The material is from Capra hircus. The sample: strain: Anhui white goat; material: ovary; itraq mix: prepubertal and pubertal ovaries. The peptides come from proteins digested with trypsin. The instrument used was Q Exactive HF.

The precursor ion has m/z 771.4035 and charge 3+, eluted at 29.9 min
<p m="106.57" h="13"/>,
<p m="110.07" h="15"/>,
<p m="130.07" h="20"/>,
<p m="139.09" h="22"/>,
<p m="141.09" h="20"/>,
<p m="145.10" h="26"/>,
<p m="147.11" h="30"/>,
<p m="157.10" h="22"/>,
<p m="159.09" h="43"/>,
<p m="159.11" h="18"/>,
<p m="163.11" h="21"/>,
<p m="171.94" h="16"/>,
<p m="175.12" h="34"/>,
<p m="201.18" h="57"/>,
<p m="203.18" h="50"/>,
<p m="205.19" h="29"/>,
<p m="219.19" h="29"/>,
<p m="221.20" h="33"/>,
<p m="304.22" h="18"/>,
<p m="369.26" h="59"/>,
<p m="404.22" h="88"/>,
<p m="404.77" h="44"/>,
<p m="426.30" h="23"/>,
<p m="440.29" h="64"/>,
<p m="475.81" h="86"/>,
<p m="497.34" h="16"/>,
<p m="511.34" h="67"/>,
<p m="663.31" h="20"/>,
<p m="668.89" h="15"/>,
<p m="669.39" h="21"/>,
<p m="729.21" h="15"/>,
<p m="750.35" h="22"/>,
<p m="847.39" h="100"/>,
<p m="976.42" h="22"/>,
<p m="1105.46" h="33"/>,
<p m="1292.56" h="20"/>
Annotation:
| m/z | ion |
|---|---|
| 175.12 | y1 |
| 404.22 | y4 |
| 663.31 | y7 |
| 750.35 | y8 |
| 847.39 | y9 |
| 976.42 | y10 |
| 1105.46 | y11 |
| 369.26 | b1²⁺ |
| 404.77 | b2²⁺ |
| 440.29 | b3²⁺ |
| 475.81 | b4²⁺ |
| 511.34 | b5²⁺ |
| 668.89 | b7²⁺ |
| 159.09 | immonium W |
| 669.39 | b7²⁺ iso1 |
Leading candidate: (+304.21)-K(+304.21)AAAAWEEPSSGN(+0.98)GTAR - firm, 98%
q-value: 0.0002
Source protein: Protein RCC2 (RCC2, A0A452G1K4)
Taxon: Capra hircus
Observed mass: 2311.189 Da